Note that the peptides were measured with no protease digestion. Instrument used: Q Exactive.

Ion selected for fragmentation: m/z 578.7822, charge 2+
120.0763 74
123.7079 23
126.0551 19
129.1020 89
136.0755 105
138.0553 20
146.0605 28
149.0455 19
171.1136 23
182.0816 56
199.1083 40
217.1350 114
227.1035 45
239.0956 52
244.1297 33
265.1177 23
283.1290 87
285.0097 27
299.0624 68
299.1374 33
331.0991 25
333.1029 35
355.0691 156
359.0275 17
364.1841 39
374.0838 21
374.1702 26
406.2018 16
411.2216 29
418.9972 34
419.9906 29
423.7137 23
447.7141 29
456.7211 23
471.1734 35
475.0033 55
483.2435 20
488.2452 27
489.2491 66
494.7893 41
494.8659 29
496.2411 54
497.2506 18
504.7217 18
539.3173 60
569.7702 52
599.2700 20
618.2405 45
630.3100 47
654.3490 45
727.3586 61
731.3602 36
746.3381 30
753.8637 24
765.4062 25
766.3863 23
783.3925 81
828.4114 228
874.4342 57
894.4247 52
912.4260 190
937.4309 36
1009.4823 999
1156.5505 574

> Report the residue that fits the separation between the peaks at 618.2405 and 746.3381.
Gap 128.0976: lysine (K), residue mass 128.0950.

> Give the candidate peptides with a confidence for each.
FPEEDKKTY
Confidence: 0.99

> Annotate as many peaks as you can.
ion	m/z
imm(Y)	136.0755
y1	182.0816
PE-CO internal	199.1083
a2	217.1350
PE internal	227.1035
DK internal	244.1297
y2-H2O	265.1177
y2	283.1290
b3	374.1702
y3	411.2216
y7-H2O 2+	447.7141
y7 2+	456.7211
PEED internal	471.1734
b8 2+	488.2452
y8-H2O 2+	496.2411
y4	539.3173
parent-H2O 2+	569.7702
PEEDK internal	599.2700
b5	618.2405
y5	654.3490
PEEDKK internal	727.3586
b6	746.3381
y6	783.3925
b7	874.4342
y7-H2O	894.4247
y7	912.4260
y8	1009.4823
parent	1156.5505

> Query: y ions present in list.
y1, y2, y3, y4, y5, y6, y7 and y8.

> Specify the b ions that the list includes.
b3, b5, b6, b7 and b8.

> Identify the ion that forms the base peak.
m/z 1009.4823 is identified as y8, representing the last 8 residues (PEEDKKTY), charge 1+.